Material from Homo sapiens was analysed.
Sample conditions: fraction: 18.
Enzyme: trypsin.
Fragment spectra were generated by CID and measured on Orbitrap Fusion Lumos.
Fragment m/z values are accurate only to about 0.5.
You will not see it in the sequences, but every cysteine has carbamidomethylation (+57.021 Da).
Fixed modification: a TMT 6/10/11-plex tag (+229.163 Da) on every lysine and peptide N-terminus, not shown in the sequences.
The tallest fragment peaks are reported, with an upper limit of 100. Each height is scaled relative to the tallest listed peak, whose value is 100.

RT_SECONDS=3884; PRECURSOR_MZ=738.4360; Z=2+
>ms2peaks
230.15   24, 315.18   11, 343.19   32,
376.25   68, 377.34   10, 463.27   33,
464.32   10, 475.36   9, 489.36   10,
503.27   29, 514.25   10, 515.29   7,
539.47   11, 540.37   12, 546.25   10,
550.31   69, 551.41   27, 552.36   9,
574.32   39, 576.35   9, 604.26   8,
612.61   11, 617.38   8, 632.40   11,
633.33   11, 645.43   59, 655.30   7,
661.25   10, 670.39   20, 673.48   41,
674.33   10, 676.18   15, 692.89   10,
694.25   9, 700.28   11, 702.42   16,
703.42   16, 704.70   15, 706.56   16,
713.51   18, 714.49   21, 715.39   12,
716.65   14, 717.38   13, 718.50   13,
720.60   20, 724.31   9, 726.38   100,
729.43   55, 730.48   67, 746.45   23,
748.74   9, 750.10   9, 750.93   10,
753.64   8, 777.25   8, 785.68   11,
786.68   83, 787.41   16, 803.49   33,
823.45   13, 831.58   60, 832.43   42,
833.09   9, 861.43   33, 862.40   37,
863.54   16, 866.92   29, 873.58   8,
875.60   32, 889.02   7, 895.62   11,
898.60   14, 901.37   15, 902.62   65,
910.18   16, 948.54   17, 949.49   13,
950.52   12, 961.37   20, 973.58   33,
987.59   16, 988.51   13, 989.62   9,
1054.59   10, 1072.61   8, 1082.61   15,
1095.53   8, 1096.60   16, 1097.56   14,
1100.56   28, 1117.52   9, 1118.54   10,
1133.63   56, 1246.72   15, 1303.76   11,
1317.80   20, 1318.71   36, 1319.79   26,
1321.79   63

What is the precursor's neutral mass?
Result 1474.857 Da; calc: (m/z − 1.00728) × 2.

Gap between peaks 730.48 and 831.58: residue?
The residue matching the gap of 101.10 is threonine (T), residue mass 101.05.

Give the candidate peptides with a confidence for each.
LCAATSPAVK, probability 98%

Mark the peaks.
y1 (376.25); y5 (730.48); y7 (902.62); y6 (831.58); b4 (645.43); y9 (1133.63); precursor-H2O++ (729.43); b3 (574.32); y8 (973.58); b1 (343.19); b2 (503.27); b9 (1100.56); b5 (746.45); b9-H2O (1082.61); a1 (315.18); y1 isotope (377.34); a3 or y3 (546.25); y2 (475.36); a4 (617.38); a9 (1072.61)

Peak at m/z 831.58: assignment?
Assignment for m/z 831.58: y6, i.e. the last 6 residues (TSPAVK), charge 1+.

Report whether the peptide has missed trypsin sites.
Zero missed sites.

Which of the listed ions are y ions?
y1, y2, y5, y6, y7, y8 and y9.

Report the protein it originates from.
Transcription factor CP2-like protein 1 (TFCP2L1, Q9NZI6), residues 51 to 60 (not unique: other genes encoding it, 1).